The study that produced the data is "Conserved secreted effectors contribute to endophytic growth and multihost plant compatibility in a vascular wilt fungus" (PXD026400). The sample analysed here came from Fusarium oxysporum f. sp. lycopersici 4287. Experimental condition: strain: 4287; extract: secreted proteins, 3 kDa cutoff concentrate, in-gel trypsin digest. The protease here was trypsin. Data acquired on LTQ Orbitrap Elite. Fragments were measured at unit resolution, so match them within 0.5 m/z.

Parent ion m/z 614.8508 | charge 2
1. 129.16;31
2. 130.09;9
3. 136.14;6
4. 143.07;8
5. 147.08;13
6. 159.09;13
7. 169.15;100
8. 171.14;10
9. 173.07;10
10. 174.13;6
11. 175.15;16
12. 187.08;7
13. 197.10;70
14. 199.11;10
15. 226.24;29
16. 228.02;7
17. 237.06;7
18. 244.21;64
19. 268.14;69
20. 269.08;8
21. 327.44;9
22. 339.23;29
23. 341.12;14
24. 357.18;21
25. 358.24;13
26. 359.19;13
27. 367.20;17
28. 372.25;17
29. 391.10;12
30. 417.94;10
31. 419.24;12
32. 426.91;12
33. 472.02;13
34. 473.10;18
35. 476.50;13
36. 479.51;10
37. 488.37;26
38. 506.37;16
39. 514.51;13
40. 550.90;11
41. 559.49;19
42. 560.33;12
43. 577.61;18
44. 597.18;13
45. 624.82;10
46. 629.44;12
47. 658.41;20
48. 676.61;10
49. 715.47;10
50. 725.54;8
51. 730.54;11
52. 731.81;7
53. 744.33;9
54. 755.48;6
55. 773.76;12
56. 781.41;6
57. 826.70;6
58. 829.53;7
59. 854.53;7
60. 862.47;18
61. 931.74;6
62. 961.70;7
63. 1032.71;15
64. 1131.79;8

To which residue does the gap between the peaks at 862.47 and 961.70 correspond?
The step is 99.23; valine (V) has residue mass 99.07 and matches it.

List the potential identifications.
1. PVAVFDGSVIPK (prob. 0.99)

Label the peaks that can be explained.
* 147.08 = y1
* 244.21 = y2
* 357.18 = y3
* 715.47 = y7
* 862.47 = y8
* 961.70 = y9
* 197.10 = b2
* 268.14 = b3
* 367.20 = b4
* 629.44 = b6
* 129.16 = y1-H2O
* 755.48 = b8-H2O
* 854.53 = b9-H2O
* 169.15 = a2
* 339.23 = a4 or y3-H2O

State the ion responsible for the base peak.
The signal at m/z 169.15 corresponds to a2, namely the first 2 residues (PV), charge 1+, minus CO.

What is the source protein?
Beta-fructofuranosidase (FOXG_03211, A0A0J9UI82), residues 110 to 121.

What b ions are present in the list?
b2, b3, b4 and b6.